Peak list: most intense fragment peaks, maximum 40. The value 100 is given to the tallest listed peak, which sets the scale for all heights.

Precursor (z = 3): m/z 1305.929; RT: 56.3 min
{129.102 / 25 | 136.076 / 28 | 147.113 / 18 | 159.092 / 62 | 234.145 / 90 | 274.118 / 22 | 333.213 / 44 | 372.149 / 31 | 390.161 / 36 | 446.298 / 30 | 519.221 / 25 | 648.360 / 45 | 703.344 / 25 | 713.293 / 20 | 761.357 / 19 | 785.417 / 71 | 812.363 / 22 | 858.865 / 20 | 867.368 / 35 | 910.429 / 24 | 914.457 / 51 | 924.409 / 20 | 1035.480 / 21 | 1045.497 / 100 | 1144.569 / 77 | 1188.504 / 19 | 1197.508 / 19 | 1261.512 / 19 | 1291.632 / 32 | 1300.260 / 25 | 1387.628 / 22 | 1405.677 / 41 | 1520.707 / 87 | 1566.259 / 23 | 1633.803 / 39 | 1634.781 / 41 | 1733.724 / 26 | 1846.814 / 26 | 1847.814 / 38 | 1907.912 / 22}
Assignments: {"y9": 1045.497, "y2": 234.145, "y13": 1520.707, "y10": 1144.569, "y7": 785.417, "Imm-W": 159.092, "y8": 914.457, "y6": 648.360, "y3": 333.213, "y12": 1405.677, "y14": 1633.803, "b16 isotope": 1847.814, "b4": 390.161, "b15^2+": 867.368, "y11": 1291.632, "b4-18": 372.149, "y4": 446.298, "Imm-Y": 136.076, "b16": 1846.814, "b15": 1733.724, "y1-18": 129.102, "y12^2+": 703.344, "precursor-17^3+": 1300.260, "b5-18": 519.221, "y15^2+": 910.429, "internal SW": 274.118, "y17^2+": 1035.480, "b11": 1261.512, "y1": 147.113}
Suggested sequence: STNSFSYSSYHTLEEIYSWIDNFVMEHSDIVSK
Reliability: very strong, 99%
Not ruled out: none in contention
Modifications: none
Monoisotopic mass: 3914.7622 Da
Matched intensity: 83%
Species: Homo sapiens
Observed mass: 3914.765 Da
Residues whose order the peaks leave open: S1-S4, F5-H11, T12-E15, Y17-S18, S28-D29

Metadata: The biological material was derived from Homo sapiens. Proteolysis was carried out with trypsin. Fragmentation used: HCD.